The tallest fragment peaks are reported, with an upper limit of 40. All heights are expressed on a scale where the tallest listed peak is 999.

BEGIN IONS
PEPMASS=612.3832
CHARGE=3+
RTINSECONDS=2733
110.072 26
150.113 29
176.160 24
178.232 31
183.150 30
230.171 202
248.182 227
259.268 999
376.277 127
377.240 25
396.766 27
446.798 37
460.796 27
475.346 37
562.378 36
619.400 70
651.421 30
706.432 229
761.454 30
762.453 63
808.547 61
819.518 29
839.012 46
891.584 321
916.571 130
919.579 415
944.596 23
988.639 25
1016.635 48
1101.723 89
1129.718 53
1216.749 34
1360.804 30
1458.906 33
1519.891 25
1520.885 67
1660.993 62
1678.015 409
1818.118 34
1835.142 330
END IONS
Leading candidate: (tmt)-FK(tmt)GQPISGSVK(tmt) - confident
Modified residues: a TMT 6/10/11-plex tag on the N-terminus, a TMT 6/10/11-plex tag on K2 and a TMT 6/10/11-plex tag on K11
Chemical formula: C76[13C]12H146N17[15N]3O21
Mass error: -0.4 ppm
Matched intensity: 50%
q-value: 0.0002
Organism: Bacillus subtilis
Assigned peaks: intact tag 230.171 | y1 376.277 | b1 377.240 | y2 475.346 | y3 562.378 | y4 619.400 | y5 706.432 | y6 819.518 | a4 891.584 | y7 916.571 | b4 919.579 | a5 988.639 | b5 1016.635 | a6 1101.723 | b6 1129.718 | b7 1216.749 | b9 1360.804 | y10 1458.906 | parent 1835.142

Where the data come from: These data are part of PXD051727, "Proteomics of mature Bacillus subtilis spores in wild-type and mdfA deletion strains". Species: Bacillus subtilis PY79. Sample conditions: strain: PY79; material: mature spores; extract: high pH reversed-phase peptide fraction; fraction: 8. enzyme=trypsin. MS/MS acquired on Orbitrap Fusion.